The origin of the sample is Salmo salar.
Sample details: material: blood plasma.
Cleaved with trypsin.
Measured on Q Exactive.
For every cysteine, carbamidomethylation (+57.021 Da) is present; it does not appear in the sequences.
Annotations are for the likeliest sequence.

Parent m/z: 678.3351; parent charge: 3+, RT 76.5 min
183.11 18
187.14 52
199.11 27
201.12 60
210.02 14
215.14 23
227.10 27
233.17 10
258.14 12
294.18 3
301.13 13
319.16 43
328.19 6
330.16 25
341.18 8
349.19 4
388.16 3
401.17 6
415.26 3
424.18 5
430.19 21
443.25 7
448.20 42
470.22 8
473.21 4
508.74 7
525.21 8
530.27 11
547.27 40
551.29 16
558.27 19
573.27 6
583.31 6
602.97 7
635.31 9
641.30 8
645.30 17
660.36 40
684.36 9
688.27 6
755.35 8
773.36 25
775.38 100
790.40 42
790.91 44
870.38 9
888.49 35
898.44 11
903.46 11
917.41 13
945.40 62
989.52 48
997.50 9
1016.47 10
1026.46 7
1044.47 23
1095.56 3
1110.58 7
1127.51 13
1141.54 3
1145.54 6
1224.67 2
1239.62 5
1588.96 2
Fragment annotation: 319.16: y3 +GDK, 448.20: y4 +E, 547.27: y5 +V, 660.36: y6 +L, 775.38: y7 +D, 989.52: y9 +TL, 258.14: b3 +SGI, 558.27: b5 +YH, 645.30: b6 +S, 773.36: b8 +GA, 945.40: b10 +N(+0.98)G, 473.21: b10++, 1044.47: b11 +V, 573.27: b12++ +T, 430.19: y4-H2O, 755.35: b8-H2O, 870.38: b9-H2O, 1026.46: b11-H2O, 1127.51: b12-H2O, 530.27: a5, 917.41: a10, 1016.47: a11, 183.11: internal-VT-H2O, 187.14: internal-TL-CO, 201.12: internal-VT, 215.14: internal-TL, 301.13: internal-YH, 328.19: internal-DLV, 330.16: internal-TLD, 388.16: internal-YHS, 401.17: internal-VEGD, 443.25: internal-TLDL
Shortlist: {"SGIYHSGAN(+0.98)GVTLDLVEGDK": "probable, 95%"}
Modifications: deamidation on N9
Formula: C87H137N23O33
Calculated monoisotopic mass: 2031.9749 Da
Error: +4.2 ppm
Matched intensity: 68%
Cleavages seen: 12 of 19
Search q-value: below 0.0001
Order not shown by the fragments: S1-I3, Y4-H5, G7-A8, N9-G10, G18-K20